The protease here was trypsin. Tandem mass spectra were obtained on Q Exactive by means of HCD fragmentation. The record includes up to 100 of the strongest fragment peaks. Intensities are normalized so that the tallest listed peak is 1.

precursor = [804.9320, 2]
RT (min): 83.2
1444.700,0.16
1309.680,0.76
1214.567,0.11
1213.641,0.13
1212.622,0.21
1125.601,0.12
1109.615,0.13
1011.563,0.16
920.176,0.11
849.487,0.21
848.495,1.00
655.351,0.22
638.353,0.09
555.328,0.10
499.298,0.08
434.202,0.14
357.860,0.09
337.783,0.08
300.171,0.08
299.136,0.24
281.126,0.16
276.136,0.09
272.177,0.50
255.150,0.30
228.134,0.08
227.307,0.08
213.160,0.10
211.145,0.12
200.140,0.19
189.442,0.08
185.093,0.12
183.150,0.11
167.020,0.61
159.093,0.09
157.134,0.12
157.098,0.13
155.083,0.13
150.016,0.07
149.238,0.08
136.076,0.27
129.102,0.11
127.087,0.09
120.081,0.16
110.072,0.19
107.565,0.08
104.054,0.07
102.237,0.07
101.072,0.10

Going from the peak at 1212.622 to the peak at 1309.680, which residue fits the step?
The difference is 97.058, which corresponds to proline (P), residue mass 97.053.

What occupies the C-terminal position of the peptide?
The residue is arginine (R).

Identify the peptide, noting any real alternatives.
WIPSNYPITENIR[Label:13C(6)] - 99%

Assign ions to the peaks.
848.495 y7, 1309.680 y11, 272.177 a2, 136.076 imm. Y, 299.136 internal-PSN, 655.351 y11^2, 1212.622 y10, 200.140 internal-NI-28, 281.126 internal-PSN-18, 1011.563 y8, 157.098 internal-PS-28, 185.093 internal-PS, 211.145 internal-IP, 1125.601 y9, 183.150 internal-IP-28, 159.093 imm. W, 638.353 y5, 228.134 internal-NI, 300.171 b2

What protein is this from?
Alpha-tocopherol transfer protein-like (TTPAL, Q9BTX7), residues 151 to 163.